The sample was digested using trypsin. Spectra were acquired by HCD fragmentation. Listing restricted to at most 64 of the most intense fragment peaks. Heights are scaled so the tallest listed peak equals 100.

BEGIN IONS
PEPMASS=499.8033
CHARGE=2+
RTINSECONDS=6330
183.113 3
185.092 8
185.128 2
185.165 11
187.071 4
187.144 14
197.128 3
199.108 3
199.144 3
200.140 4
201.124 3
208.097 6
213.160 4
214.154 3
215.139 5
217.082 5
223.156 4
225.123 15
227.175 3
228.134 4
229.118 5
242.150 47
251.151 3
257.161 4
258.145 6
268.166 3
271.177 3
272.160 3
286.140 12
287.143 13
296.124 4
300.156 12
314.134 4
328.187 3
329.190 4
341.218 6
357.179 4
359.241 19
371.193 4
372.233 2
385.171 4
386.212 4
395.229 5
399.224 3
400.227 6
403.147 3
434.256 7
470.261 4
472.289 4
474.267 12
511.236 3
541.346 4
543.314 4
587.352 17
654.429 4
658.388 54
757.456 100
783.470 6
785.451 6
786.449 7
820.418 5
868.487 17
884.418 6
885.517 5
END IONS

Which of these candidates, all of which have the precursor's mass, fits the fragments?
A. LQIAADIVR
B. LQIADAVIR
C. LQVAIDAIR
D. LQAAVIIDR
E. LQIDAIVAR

C; LQVAIDAIR. b and y ion matches: 3 for A, 3 for B, 8 for C, 3 for D and 4 for E.

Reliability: 0.99
Peak annotations: y3 +AIR (359.241) | y4 +D (474.267) | y5 +I (587.352) | y6 +A (658.388) | y7 +V (757.456) | y8 +Q (885.517) | b2 +LQ (242.150) | b3 +V (341.218) | y2-NH3 (271.177) | y8-NH3 (868.487) | y8-H2O++ (434.256) | b2-NH3 (225.123) | b4-NH3 (395.229) | a2 (214.154) | internal-AI (185.128) | internal-DA (187.071) | internal-QV-CO (200.140) | internal-ID-CO (201.124) | internal-QV (228.134) | internal-ID (229.118) | internal-AID (300.156) | internal-AIDA (371.193) | internal-VAID (399.224)